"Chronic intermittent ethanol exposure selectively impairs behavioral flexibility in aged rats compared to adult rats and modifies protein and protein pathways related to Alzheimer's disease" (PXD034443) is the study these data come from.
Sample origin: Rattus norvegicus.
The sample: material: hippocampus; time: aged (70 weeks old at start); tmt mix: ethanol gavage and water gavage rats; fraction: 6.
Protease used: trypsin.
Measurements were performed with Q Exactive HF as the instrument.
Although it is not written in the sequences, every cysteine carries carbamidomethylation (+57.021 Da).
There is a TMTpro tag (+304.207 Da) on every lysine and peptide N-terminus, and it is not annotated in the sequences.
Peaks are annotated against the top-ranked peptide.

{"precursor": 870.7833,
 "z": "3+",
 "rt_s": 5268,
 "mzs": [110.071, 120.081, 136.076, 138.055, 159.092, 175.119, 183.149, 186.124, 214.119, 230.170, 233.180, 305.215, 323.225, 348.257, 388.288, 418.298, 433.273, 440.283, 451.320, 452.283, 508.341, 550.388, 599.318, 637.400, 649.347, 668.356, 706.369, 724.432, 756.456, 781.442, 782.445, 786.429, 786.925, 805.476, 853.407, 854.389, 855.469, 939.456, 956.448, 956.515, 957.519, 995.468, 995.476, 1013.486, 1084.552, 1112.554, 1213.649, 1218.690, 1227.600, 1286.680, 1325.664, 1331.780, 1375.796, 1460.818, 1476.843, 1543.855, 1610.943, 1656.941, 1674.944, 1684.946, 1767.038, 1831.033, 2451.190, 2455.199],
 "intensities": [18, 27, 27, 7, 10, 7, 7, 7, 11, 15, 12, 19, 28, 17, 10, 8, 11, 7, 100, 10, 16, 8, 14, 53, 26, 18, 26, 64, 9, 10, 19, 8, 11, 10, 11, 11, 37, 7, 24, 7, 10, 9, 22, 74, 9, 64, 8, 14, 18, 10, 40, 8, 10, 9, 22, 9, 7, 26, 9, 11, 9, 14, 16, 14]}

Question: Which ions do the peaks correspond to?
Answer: y_1 (451.320) | y_2 (637.400) | y_3 (724.432) | y_4 (855.469) | y_5 (956.515) | b_1 (433.273) | b_3 (649.347) | b_4 (706.369) | b_7 (1013.486) | b_8 (1112.554) | b_10 (1325.664) | b_7-18 (995.476) | a_8 (1084.552) | int VN-28 (186.124) | int VN (214.119) | immonium Y (136.076) | immonium W (159.092) | tag ion (305.215)

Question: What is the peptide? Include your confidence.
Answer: QTDGYSGVNVTDLTMSWK, probability 99%

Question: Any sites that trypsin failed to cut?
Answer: None were missed.